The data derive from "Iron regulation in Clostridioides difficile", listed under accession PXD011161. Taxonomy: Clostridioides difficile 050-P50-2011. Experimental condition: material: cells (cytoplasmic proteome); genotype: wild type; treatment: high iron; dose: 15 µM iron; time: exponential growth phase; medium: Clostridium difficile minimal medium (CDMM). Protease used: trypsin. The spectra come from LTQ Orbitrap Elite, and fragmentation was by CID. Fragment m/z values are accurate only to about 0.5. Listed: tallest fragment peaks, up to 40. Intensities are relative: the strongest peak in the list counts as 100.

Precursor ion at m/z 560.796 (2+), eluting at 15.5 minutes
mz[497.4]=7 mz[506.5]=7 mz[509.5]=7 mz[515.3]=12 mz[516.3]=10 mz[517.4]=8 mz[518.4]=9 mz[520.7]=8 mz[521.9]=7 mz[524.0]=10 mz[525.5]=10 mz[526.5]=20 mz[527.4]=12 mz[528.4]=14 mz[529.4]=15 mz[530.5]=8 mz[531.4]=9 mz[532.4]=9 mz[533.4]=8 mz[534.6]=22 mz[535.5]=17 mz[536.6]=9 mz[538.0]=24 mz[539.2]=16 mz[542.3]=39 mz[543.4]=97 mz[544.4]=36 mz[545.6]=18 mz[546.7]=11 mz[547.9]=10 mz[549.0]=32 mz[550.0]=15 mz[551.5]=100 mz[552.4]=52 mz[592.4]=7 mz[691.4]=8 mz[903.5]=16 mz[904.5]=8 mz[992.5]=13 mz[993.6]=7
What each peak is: y6 at 592.4 | y7 at 691.4 | y10 at 992.5 | b5 at 529.4 | b9 at 903.5 | p-H2O 2+ at 551.5 | b9 M+1 at 904.5 | y10 M+1 at 993.6
Ranking:
1) KSTLVSDGDAK [0.90]
Chemical formula: C46H81N13O19 | From protein: Large ribosomal subunit protein bL35 (rpmI, Q189N0) | Location: 46-56 | Precursor neutral mass: 1119.577 Da | Stretches of unproven order: S2-L4, S6-D9, A10-K11